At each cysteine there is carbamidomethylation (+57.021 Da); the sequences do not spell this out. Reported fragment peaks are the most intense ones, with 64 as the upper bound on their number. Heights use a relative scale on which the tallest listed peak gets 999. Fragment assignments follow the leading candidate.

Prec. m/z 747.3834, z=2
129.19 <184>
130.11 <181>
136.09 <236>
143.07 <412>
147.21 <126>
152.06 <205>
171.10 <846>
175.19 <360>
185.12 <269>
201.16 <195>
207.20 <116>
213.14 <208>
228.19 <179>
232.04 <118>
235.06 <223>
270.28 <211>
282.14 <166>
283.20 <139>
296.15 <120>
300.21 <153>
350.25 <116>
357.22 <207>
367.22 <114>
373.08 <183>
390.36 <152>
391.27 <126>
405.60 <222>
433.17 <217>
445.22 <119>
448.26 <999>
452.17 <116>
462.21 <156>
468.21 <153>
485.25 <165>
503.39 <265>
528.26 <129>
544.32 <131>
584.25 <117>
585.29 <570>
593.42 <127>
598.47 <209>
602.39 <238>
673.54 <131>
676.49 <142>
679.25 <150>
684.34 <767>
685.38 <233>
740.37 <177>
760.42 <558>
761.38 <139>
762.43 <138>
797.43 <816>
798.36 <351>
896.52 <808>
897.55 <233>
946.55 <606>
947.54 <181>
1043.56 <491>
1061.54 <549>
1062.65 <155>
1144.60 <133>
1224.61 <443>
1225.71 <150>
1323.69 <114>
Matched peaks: y1 +R at 175.19, y2 +G at 232.04, y4 +GT at 390.36, y5 +L at 503.39, y6 +V at 602.39, y8 +GT at 760.42, y9²⁺ +E at 445.22, y10 +G at 946.55, y11 +D at 1061.54, y12 +Y at 1224.61, y13 +V at 1323.69, b2 +AV at 171.10, b3 +V at 270.28, b4 +Y at 433.17, a2 at 143.07, imm Y at 136.09, y8+i at 761.38, y10+i at 947.54, y11+i at 1062.65, y12+i at 1225.71
First choice: AVVYDGEGTVLGTGR
Confidence in the match: 0.99
Runners-up: none in contention
Theoretical neutral mass: 1492.7522 Da
Precursor mass error: +0.1 ppm
Matched intensity: 36%
Cleavages seen: 11 of 14

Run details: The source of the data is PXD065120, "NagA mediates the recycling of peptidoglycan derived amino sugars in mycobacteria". The sample under study is from Mycolicibacterium smegmatis. Conditions of this sample: material: whole cells; medium: Middlebrook 7H9; time: mid-exponential phase (OD600 0.8); genotype: wild type. Proteolysis was carried out with trypsin. Acquisition instrument: Orbitrap Fusion. Expect fragment mass errors of up to 0.5 m/z.